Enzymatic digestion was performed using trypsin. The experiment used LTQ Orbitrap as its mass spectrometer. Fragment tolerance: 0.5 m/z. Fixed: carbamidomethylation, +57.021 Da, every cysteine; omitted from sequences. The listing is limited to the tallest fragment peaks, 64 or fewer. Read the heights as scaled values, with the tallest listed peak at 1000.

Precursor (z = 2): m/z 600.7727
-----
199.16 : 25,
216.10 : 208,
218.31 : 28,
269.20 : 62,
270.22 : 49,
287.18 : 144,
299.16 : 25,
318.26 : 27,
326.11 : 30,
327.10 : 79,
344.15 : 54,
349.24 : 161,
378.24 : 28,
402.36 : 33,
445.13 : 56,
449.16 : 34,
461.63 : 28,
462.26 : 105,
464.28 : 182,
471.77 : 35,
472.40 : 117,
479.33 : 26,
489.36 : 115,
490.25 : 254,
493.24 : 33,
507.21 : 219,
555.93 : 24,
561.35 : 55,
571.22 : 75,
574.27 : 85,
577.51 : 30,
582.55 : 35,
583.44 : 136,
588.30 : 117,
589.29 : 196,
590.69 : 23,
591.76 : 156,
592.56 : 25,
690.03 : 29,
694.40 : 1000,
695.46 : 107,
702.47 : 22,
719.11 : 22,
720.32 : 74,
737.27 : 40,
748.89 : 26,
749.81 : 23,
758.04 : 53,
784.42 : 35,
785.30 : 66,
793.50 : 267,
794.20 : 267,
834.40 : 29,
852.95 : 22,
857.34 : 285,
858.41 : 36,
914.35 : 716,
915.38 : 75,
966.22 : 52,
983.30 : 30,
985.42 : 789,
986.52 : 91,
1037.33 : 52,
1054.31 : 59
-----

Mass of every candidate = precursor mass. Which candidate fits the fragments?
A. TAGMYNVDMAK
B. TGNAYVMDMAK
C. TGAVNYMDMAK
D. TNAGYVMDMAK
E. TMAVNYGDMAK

D, which is TNAGYVMDMAK.

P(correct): 0.99
Assignments:
199.16: b2-NH3
216.10: b2
218.31: y2
269.20: b3-H2O
287.18: b3
326.11: b4-H2O
327.10: b4-NH3
344.15: b4
349.24: y3
464.28: y4
489.36: b5-H2O
490.25: b5-NH3
493.24: y9²⁺
507.21: b5
588.30: b6-H2O
589.29: b6-NH3
591.76: precursor-H2O²⁺
694.40: y6
695.46: y6 M+1
720.32: b7-NH3
737.27: b7
834.40: b8-H2O
857.34: y7
858.41: y7 M+1
914.35: y8
915.38: y8 M+1
983.30: b9
985.42: y9
986.52: y9 M+1
1037.33: b10-NH3
1054.31: b10